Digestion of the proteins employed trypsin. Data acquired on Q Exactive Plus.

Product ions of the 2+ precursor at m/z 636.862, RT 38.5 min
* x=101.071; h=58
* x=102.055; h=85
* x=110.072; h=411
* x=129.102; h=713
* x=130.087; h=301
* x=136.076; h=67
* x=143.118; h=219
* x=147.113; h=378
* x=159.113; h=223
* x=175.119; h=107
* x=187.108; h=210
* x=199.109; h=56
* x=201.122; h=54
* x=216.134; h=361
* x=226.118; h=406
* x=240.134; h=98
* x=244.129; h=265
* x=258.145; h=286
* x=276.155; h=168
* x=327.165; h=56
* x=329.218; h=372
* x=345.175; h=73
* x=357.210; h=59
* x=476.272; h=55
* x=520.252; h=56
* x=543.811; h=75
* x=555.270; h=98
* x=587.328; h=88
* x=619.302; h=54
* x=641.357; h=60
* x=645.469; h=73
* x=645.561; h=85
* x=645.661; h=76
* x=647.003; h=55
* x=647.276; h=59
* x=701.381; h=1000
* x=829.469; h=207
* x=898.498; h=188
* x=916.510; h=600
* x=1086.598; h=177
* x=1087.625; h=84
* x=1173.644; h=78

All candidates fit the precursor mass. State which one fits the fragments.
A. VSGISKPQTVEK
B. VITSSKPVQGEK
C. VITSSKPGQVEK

A, which is VSGISKPQTVEK. Matched b and y ions stand at 13 for A, 5 for B and 6 for C.

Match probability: 0.99
Peak assignments: 101.071 [immonium Q] | 102.055 [immonium E] | 129.102 [y1-H2O] | 130.087 [y1-NH3] | 147.113 [y1] | 159.113 [a2] | 187.108 [b2] | 201.122 [int IS] | 216.134 [a3] | 226.118 [b3-H2O] | 244.129 [b3] | 258.145 [y2-H2O] | 276.155 [y2] | 327.165 [int PQT] | 329.218 [a4] | 345.175 [int SGIS] | 357.210 [b4] | 476.272 [y4] | 543.811 [y10^2] | 587.328 [y11^2] | 701.381 [y6] | 829.469 [y7] | 898.498 [b9] | 916.510 [y8] | 1173.644 [y11]